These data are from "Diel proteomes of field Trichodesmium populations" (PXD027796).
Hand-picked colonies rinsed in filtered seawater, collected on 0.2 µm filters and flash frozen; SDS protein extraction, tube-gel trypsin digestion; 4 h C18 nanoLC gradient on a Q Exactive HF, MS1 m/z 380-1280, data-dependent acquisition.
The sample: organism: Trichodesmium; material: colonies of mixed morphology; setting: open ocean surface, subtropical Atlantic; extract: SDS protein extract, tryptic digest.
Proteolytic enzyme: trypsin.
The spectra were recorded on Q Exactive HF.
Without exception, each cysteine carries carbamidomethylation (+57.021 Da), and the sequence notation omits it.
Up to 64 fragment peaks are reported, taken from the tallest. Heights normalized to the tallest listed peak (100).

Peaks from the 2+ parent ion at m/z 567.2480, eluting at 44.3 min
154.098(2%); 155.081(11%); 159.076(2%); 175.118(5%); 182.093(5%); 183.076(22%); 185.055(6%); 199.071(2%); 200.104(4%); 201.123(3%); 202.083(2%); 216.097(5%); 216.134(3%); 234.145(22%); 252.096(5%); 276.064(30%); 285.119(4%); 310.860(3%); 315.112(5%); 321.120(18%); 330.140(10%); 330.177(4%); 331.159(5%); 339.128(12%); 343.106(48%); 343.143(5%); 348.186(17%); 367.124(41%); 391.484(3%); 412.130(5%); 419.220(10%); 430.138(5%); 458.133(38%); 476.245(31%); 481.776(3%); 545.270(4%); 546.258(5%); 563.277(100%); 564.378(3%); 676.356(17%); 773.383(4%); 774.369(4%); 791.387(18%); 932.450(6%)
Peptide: [Gln->pyro-Glu]-QACDISGANSK
ID confidence: 99%
Modified residues: cyclisation to pyroglutamate on the N-terminus
Elemental formula: C44H72N14O19S
Order taken from the database: Q1-A2, S10-K11
Peak assignments: 234.145 is y2, 348.186 is y3, 419.220 is y4, 476.245 is y5, 563.277 is y6, 676.356 is y7, 791.387 is y8, 183.076 is b2, 343.106 is b3, 458.133 is b4, 216.134 is y2-H2O, 330.177 is y3-H2O, 331.159 is y3-NH3, 545.270 is y6-H2O, 773.383 is y8-H2O, 155.081 is a2, 315.112 is a3, 430.138 is a4, 201.123 is int(IS), 202.083 is int(NS), 216.097 is int(SGA), 276.064 is int(CD), 330.140 is int(SGAN)